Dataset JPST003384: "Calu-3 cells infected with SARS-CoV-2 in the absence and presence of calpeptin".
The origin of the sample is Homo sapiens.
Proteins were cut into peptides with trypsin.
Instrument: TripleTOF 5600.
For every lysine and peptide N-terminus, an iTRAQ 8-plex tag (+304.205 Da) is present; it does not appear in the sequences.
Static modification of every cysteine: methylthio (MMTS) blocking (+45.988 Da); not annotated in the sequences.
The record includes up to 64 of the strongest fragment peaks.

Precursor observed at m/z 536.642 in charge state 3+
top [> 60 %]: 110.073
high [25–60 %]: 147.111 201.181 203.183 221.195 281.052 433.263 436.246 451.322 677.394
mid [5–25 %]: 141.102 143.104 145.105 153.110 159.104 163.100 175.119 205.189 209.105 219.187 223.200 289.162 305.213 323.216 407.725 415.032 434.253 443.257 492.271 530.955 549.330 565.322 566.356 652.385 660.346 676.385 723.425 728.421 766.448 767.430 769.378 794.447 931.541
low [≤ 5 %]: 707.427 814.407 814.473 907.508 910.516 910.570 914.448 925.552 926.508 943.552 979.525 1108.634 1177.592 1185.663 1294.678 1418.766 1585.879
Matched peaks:
110.073,imm H
305.213,cleaved tag
407.725,b4++
434.253,b5-H2O++
436.246,b1
443.257,b5++
451.322,y1
530.955,precursor-NH3+++
549.330,b2
652.385,y3
677.394,b3
723.425,y4
794.447,y5
931.541,y6
Potential peptides: {"MLQHAASNK": "99%"}
Chemical formula: C55[13C]14H118N20[15N]2O19S; Precursor neutral mass: 1606.904 Da